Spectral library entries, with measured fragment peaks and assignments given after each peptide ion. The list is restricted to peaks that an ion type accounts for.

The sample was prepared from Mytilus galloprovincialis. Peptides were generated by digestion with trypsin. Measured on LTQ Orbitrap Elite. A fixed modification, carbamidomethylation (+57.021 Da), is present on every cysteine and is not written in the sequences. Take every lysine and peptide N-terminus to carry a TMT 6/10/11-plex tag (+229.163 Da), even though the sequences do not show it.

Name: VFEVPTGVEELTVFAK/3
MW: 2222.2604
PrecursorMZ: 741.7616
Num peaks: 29
102.055 3 imm(E)
120.081 3 imm(F)
157.098 3 GV internal
173.129 7 TV-CO internal
197.129 4 VP internal
201.124 4 TV internal
229.119 4 EV internal
230.170 29 intact tag
231.098 7 EE-CO internal
238.119 9 PTG-H2O internal
256.130 9 PTG internal
259.093 9 EE internal
301.244 7 a1
329.239 12 b1
355.198 7 VPTG internal
376.276 22 y1
447.313 31 y2
476.308 10 b2
577.355 10 a3
594.382 46 y3
605.350 65 b3
676.420 9 y4-NH3
693.448 15 y4
704.418 100 b4
794.502 20 y5
902.523 7 b6
959.544 53 b7
1058.611 5 b8
1316.696 6 b10
Certainty: near certain, 99%